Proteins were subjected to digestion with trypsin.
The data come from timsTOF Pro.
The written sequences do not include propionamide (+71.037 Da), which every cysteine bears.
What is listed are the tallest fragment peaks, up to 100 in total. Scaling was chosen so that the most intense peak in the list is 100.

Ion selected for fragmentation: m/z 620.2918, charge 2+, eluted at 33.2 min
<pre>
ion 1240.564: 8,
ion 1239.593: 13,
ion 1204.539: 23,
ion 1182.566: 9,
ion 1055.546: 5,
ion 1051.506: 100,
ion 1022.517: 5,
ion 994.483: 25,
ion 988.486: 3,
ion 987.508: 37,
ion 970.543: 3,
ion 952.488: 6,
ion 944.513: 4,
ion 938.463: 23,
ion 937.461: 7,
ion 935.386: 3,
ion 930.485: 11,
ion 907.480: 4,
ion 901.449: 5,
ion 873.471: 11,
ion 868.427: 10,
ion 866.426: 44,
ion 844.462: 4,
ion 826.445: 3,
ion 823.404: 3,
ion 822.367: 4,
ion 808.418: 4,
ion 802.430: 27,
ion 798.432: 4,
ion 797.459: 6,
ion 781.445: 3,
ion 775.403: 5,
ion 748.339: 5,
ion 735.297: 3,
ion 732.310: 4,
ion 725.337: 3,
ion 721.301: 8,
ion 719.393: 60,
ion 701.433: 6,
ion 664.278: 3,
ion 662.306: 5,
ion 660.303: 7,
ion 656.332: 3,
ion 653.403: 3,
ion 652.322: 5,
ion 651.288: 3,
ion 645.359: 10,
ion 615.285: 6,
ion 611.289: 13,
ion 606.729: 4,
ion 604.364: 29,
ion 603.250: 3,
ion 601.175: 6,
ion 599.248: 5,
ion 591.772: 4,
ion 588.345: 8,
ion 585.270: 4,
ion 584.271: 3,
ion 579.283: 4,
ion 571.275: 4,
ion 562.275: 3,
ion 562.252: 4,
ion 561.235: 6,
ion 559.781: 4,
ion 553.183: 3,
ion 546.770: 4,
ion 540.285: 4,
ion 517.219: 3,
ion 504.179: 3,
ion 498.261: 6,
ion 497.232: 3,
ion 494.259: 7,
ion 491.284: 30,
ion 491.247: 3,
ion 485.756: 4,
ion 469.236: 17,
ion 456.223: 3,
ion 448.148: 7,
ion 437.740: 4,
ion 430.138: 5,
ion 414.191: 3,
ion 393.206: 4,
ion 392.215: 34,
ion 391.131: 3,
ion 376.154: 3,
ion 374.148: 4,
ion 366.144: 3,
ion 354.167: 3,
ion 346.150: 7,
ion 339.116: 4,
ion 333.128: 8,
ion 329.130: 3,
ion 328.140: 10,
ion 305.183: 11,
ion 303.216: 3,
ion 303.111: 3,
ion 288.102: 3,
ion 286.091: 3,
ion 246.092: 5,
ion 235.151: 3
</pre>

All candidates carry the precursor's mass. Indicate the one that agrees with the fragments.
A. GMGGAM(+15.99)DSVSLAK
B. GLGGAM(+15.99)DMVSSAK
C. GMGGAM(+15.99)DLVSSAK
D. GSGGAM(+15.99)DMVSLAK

GMGGAM(+15.99)DLVSSAK, option C. How many b and y ions match? 12 for A, 6 for B, 15 for C and 3 for D.

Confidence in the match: 99%
Annotated peaks:
ion	m/z
b3	246.09
b4	303.11
y3	305.18
b5	374.15
int M(+15.99)DL	376.15
y4	392.22
y9^2	469.24
y5	491.28
y12-CH4SO^2	559.78
y12^2	591.77
y6	604.36
precursor-H2O^2	611.29
y7	719.39
y8-CH4SO	802.43
y8	866.43
y10-CH4SO	930.49
b10	935.39
y9	937.46
y11-CH4SO	987.51
y10	994.48
y11	1051.51